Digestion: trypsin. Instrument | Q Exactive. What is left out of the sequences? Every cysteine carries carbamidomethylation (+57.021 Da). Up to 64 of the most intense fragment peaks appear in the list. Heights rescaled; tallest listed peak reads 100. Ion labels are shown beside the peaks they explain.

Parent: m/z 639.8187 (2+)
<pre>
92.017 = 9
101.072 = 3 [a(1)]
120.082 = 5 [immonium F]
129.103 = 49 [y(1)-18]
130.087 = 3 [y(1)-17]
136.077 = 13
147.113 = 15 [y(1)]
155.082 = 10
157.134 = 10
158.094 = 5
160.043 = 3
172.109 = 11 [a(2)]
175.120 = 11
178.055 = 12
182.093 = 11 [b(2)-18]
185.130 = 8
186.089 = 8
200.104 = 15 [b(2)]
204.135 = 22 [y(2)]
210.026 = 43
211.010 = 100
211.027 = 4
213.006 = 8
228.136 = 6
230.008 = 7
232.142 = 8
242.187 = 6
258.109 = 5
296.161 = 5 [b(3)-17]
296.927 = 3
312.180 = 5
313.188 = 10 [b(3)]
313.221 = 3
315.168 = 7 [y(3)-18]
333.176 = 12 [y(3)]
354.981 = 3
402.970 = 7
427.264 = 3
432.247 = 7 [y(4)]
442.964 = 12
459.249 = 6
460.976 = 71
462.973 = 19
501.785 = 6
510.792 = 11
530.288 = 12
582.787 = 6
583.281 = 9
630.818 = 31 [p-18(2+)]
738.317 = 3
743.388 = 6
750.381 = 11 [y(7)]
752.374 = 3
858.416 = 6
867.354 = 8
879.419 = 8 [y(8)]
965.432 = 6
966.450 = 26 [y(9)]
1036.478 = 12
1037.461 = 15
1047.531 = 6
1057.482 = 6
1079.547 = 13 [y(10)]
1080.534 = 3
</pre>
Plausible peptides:
1) QALSENGFVEGK, 99%
Modified residues: none
Calculated mass: 1277.6252 Da
Precursor error: -1.8 ppm
Neutral mass: 1277.623 Da
Order not fixed by the main ion series: Q1-A2, N6-F8